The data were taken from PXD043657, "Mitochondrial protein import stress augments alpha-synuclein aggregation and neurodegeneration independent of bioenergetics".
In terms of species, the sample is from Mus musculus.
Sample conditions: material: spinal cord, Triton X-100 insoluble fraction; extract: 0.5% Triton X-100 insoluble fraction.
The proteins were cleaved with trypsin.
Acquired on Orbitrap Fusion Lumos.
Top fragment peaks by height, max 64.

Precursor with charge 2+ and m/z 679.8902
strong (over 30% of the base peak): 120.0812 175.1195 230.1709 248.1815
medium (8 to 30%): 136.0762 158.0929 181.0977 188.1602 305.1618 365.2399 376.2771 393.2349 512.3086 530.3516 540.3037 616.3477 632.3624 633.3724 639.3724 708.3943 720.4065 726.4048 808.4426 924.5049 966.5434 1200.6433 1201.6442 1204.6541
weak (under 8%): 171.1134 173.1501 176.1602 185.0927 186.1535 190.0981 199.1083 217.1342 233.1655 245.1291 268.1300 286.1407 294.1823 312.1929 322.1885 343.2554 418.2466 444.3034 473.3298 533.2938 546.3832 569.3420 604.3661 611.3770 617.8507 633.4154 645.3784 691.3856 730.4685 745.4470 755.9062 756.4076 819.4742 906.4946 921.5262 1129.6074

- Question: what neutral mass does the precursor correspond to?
  It comes to 1357.766 Da, via (m/z − 1.00728) × 2.

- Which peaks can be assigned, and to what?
  175.1195 y1 +R | 322.1885 y2 +F | 633.3724 y5 +PTL | 720.4065 y6 +S | 819.4742 y7 +V | 966.5434 y8 +F | 393.2349 b1 +(tmt)-Y | 540.3037 b2 +F | 639.3724 b3 +V | 726.4048 b4 +S | 924.5049 b6 +PT | 158.0929 y1-NH3 | 305.1618 y2-NH3 | 418.2466 y3-NH3 | 616.3477 y5-NH3 | 708.3943 b4-H2O | 906.4946 b6-H2O | 365.2399 a1 | 512.3086 a2 | 611.3770 a3 | 171.1134 internal PT-CO | 181.0977 internal PT-H2O | 185.0927 internal SP | 199.1083 internal PT | 268.1300 internal SPT-H2O | 286.1407 internal SPT | 294.1823 internal PTL-H2O | 312.1929 internal PTL | 120.0812 imm(F) | 136.0762 imm(Y) | 230.1709 intact tag

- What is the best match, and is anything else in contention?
  (tmt)-YFVSPTLFR
Probability: 99%
Alternative assignments: -

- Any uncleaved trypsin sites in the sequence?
  No site was missed.